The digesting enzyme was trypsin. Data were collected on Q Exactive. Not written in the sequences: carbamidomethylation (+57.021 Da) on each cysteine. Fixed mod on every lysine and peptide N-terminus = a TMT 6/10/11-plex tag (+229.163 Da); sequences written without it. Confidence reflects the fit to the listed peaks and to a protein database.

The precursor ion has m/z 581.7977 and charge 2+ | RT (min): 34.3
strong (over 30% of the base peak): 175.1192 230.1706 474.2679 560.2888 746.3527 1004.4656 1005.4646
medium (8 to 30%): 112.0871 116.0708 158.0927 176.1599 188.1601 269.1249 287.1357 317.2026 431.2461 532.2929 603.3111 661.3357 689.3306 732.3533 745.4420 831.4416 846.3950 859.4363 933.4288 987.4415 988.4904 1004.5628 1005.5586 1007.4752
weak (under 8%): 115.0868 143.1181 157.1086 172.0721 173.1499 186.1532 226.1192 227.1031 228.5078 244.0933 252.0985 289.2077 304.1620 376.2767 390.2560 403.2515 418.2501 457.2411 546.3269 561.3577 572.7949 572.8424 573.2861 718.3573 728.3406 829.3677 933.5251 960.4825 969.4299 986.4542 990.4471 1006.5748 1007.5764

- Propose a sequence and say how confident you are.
  SNEEGIER
Posterior probability: 0.99
Lower-ranked matches: none

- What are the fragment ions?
  112.09,R-NH3 immonium
157.11,y1-H2O
158.09,y1-NH3
175.12,y1
230.17,tag ion
244.09,int NE
287.14,y2-NH3
289.21,a1
304.16,y2
317.20,b1
403.25,a2
431.25,b2
457.24,y4-NH3
474.27,y4
532.29,a3
560.29,b3
572.79,p-H2O²⁺
573.29,p-NH3²⁺
603.31,y5
661.34,a4
689.33,b4
718.36,a5
728.34,b5-H2O
732.35,y6
746.35,b5
829.37,y7-NH3
831.44,a6
846.40,y7
859.44,b6

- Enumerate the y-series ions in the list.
  y1, y2, y4, y5, y6 and y7.